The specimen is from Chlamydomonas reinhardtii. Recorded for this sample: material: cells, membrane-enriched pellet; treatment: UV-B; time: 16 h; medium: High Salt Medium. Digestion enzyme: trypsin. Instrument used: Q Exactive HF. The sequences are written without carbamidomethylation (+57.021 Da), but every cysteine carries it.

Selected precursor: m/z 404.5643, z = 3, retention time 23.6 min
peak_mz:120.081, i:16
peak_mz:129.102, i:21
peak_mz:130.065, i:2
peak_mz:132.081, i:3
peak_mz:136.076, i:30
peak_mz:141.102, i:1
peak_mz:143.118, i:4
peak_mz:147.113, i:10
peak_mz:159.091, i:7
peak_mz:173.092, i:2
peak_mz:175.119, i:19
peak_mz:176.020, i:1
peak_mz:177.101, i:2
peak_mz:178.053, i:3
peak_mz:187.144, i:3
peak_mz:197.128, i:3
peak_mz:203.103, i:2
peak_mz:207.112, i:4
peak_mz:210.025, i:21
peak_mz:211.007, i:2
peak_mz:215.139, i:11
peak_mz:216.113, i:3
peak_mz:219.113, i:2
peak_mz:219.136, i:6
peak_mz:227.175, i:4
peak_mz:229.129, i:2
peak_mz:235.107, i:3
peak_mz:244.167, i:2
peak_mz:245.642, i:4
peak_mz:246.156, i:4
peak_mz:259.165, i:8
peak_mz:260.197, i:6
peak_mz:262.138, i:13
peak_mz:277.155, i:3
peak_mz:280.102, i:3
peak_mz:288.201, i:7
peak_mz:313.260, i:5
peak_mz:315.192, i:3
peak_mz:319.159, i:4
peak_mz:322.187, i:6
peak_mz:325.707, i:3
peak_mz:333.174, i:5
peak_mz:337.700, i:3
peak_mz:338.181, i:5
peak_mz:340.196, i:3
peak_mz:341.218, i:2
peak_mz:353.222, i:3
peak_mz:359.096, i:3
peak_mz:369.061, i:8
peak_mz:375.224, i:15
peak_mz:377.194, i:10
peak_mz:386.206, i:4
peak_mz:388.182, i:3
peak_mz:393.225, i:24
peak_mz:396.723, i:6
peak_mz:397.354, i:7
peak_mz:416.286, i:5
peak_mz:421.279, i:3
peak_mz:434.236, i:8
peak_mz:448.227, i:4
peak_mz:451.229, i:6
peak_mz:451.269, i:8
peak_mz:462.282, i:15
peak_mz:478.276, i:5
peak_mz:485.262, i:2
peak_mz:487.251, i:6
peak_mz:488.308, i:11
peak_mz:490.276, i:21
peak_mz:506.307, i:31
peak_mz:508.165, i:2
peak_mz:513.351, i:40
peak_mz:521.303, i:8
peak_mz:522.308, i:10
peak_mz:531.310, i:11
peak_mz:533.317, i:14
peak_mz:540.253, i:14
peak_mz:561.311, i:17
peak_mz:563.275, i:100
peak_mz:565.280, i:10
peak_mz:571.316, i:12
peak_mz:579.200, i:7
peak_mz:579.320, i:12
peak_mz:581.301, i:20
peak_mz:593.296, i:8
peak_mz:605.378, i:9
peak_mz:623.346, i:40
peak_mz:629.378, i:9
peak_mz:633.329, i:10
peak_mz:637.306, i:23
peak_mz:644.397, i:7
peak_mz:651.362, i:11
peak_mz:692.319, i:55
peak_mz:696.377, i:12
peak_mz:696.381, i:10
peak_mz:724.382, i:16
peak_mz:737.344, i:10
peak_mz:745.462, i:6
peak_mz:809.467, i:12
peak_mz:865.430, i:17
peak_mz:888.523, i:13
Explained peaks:
129.102  y1-H2O+
136.076  immonium Y
147.113  y1+
245.642  b4++
262.138  y2+
353.222  b3+
375.224  y3+
462.282  a4+
488.308  y4+
490.276  b4+
533.317  a5+
561.311  b5+
651.362  y5+
696.381  a6+
724.382  b6+
Proposed peptide: (pyro)-QKLHAYLLDK (fairly high, 90%)
Mods: cyclisation to pyroglutamate on the N-terminus | Elemental formula: C57H90N14O15 | Bond coverage: 7 of 9 | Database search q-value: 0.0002 | Protein: Nucleolar protein 56 (CHLRE_12g525200v5, A0A2K3D4E7) | Location: 281-290 | Taxon: Chlamydomonas reinhardtii | Measured neutral mass: 1210.671 Da